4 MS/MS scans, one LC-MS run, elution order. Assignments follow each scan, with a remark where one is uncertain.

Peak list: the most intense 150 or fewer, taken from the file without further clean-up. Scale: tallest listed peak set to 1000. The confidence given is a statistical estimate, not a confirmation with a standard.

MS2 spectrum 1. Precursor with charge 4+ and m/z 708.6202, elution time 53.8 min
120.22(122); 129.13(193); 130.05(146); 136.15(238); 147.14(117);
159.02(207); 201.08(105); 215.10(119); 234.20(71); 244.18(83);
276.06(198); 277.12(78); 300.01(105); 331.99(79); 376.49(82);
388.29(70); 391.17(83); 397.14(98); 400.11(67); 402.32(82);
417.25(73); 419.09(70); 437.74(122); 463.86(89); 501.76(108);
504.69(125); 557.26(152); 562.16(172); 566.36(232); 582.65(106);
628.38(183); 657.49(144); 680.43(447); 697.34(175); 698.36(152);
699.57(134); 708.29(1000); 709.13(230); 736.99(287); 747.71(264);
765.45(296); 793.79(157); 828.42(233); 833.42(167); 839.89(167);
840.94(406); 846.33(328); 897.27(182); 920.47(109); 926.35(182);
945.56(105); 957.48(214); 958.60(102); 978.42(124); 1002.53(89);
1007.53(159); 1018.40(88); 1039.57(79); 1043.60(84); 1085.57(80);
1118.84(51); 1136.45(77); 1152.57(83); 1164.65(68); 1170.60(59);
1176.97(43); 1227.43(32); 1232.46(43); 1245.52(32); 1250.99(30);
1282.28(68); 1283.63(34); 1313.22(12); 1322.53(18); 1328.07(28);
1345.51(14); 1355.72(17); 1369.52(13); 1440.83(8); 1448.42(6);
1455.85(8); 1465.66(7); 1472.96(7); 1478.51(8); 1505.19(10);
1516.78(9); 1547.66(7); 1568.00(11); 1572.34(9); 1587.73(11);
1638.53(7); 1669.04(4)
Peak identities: {"120.22": "imm F", "129.13": "y1-H2O", "147.14": "y1", "276.06": "y2", "402.32": "b7(2+)", "417.25": "y8(2+)", "437.74": "b8(2+)", "501.76": "b9(2+)", "562.16": "y5", "566.36": "b10(2+)", "680.43": "b12(2+)", "747.71": "y21(3+)", "765.45": "b14-H2O(2+)", "793.79": "y15(2+)", "833.42": "y8", "846.33": "a8 or b24-H2O(3+)", "920.47": "y9", "1002.53": "b9", "1007.53": "y10", "1136.45": "y11", "1227.43": "b11-NH3", "1283.63": "y12", "1547.66": "b14"}
Peptide: HSRIPVLAQEIDSTFESSSAISAKEK via the M+1 peak - 0.99
Source protein: Tau-tubulin kinase 2 (Ttbk2, Q3UVR3)
Location: 941-966
Order not fixed by the main ion series: H1-P5, V6-L7, S13-T14, S19-I21, S22-K24

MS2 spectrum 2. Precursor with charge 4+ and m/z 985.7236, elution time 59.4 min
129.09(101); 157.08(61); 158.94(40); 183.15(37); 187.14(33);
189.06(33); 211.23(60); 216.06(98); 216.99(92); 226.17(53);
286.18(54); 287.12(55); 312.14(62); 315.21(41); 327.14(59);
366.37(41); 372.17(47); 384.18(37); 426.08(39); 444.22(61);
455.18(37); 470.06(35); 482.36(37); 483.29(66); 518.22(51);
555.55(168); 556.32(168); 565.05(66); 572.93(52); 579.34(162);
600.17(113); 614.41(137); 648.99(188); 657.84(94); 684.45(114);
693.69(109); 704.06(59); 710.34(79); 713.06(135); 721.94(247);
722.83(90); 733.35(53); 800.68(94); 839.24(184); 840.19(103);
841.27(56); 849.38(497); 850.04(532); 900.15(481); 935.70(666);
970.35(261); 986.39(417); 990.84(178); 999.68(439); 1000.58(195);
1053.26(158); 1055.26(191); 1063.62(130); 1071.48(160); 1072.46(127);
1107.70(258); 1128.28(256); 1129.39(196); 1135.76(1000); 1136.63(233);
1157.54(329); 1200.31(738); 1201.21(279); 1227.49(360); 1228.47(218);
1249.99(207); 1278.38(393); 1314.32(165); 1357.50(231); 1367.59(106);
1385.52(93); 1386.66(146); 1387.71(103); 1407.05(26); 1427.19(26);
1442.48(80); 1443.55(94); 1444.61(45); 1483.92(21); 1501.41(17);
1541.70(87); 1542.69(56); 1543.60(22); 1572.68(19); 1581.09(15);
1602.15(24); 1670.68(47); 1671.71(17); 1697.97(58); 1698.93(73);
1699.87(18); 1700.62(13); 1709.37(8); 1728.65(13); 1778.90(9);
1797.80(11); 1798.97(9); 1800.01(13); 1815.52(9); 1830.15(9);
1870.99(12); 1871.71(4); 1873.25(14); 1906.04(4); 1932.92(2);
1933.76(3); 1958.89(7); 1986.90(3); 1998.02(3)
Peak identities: {"129.09": "a1 or y1-H2O", "187.14": "y2-NH3", "287.12": "y3-H2O", "483.29": "b5-H3PO4", "579.34": "y12(2+)", "614.41": "b11(2+)", "657.84": "b12(2+)", "693.69": "b13(2+) or y15(2+)", "710.34": "b6", "721.94": "b14(2+)", "800.68": "y25(3+) or y17(2+)", "839.24": "b7", "840.19": "b7 iso1", "849.38": "y18(2+)", "900.15": "y19(2+)", "935.70": "y20(2+)", "970.35": "b8", "999.68": "y21(2+)", "1053.26": "b9-H2O", "1063.62": "y22(2+)", "1071.48": "b9 or b21(2+)", "1128.28": "b10", "1135.76": "y24(2+)", "1157.54": "y12", "1200.31": "y25(2+)", "1227.49": "b11", "1249.99": "y26(2+)", "1278.38": "y27(2+)", "1314.32": "b12", "1357.50": "y29(2+) or a13", "1367.59": "b13-H2O", "1385.52": "b13", "1386.66": "y15", "1387.71": "y15 iso1", "1427.19": "b30-H3PO4(2+)", "1442.48": "b14", "1443.55": "b15-H3PO4", "1444.61": "b15-H3PO4 iso1", "1541.70": "b15", "1542.69": "b15 iso1", "1572.68": "b16-H3PO4", "1670.68": "b16", "1671.71": "b16 iso1", "1697.97": "y18", "1698.93": "y18 iso1", "1998.02": "y21"}
Peptide: RGSS[Phospho]LEEMTGVSAGVEGSQQATPTLSAAPAGEAGTRLTGK - 0.50 or RGS[Phospho]SLEEMTGVSAGVEGSQQATPTLSAAPAGEAGTRLTGK - 0.45
Positional isomers that this scan does not fully resolve.
Source protein: Microtubule-associated tumor suppressor candidate 2 homolog (Mtus2, Q3UHD3)
Location: 362-401

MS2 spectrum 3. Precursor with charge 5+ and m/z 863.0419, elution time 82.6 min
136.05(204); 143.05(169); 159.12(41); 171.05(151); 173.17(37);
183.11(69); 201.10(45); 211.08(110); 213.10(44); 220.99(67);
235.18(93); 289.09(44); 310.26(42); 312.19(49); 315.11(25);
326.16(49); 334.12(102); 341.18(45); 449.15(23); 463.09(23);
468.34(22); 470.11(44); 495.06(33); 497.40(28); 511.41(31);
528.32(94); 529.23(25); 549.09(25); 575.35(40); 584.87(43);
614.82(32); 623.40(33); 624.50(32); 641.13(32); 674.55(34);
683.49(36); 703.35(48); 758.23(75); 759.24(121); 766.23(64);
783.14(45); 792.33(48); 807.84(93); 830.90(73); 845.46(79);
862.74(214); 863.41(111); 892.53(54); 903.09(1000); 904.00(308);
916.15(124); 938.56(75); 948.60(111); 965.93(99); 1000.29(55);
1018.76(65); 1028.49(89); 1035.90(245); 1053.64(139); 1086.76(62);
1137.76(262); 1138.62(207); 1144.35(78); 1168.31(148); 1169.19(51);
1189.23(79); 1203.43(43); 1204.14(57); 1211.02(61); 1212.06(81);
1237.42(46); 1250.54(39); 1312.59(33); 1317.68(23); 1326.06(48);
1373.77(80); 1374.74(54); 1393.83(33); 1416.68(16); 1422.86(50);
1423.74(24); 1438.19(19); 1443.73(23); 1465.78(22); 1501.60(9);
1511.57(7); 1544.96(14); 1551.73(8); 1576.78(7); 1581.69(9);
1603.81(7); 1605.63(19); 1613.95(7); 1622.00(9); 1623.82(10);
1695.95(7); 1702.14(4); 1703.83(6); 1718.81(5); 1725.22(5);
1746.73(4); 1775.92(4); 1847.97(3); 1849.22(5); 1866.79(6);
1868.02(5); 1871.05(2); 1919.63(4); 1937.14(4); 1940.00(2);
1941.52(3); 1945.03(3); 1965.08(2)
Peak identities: {"136.05": "imm Y", "143.05": "a2", "171.05": "b2", "334.12": "b3", "470.11": "b9(2+)", "528.32": "y4", "529.23": "y4 iso1", "584.87": "b11(2+)", "623.40": "y5-H2O", "807.84": "y20(3+)", "830.90": "b15(2+)", "903.09": "y15(2+)", "916.15": "y23(3+)", "1028.49": "y8", "1137.76": "y19(2+) or b30(3+)", "1211.02": "y20(2+)", "1373.77": "y23(2+)", "1416.68": "b13", "1551.73": "y13"}
Peptide: VAYVQLAHGQTFTFPDLFPEKDPRSPEPLEEELPQQR via the M+2 peak - 0.98
Source protein: Large ribosomal subunit protein uL23m (Mrpl23, O35972)
Location: 94-130
Order not fixed by the main ion series: V1-A2, V4-G9, Q10-T11, F12-T13, D16-L17, F18-D22, P23-R24, S25-L29, E30-L33, P34-R37

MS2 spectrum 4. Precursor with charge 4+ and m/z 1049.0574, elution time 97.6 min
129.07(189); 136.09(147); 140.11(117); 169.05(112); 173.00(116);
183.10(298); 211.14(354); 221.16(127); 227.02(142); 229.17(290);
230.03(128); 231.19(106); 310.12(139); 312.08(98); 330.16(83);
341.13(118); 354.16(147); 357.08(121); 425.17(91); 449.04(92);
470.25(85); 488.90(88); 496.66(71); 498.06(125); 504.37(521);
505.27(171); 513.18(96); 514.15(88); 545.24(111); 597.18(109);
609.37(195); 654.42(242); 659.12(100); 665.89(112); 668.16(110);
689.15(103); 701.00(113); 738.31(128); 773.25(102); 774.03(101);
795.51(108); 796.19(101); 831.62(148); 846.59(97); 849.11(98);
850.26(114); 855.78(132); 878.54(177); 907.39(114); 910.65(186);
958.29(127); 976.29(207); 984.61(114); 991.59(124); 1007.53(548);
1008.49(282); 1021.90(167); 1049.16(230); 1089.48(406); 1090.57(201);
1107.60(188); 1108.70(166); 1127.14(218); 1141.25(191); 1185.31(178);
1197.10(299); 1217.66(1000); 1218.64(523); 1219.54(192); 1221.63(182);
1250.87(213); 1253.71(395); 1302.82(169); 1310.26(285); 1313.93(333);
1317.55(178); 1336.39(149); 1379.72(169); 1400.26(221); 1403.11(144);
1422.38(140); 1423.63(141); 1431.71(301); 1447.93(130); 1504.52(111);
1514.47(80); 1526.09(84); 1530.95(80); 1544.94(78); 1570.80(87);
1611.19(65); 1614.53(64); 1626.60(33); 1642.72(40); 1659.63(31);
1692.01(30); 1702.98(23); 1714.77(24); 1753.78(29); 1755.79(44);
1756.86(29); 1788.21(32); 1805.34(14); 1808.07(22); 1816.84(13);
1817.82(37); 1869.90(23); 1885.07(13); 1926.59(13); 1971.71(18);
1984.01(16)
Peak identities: {"129.07": "y1-H2O", "169.05": "b2-NH3", "504.37": "y10(2+)", "609.37": "y12(2+)", "654.42": "y6", "665.89": "y13(2+)", "907.39": "b8", "991.59": "b18(2+)", "1007.53": "y10", "1008.49": "y10 iso1", "1089.48": "b10-H2O", "1090.57": "b10-H2O iso1", "1107.60": "b10", "1108.70": "b10 iso1", "1197.10": "b22(2+)", "1217.66": "y12", "1218.64": "y12 iso1", "1253.71": "b23(2+)", "1310.26": "b24(2+)", "1317.55": "b12", "1431.71": "b26(2+)", "1659.63": "b15-NH3", "1755.79": "b16-H2O"}
Peptide: NAQHVEVESIPLPDM[Oxidation]PHAPSNILIQDIPLPGAQPPSILK via the M+1 peak - 0.60

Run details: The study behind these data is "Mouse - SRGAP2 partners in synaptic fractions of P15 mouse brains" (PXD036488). The sample comes from Mus musculus. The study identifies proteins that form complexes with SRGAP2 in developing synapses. Conditions of this sample: strain: Swiss; material: brain synaptic membrane fraction; time: postnatal day 15; extract: co-immunoprecipitation, on-bead tryptic digest. The proteins were cleaved with trypsin. Instrument: Orbitrap Fusion (fragmentation by HCD). Fragment m/z values are accurate only to about 0.5.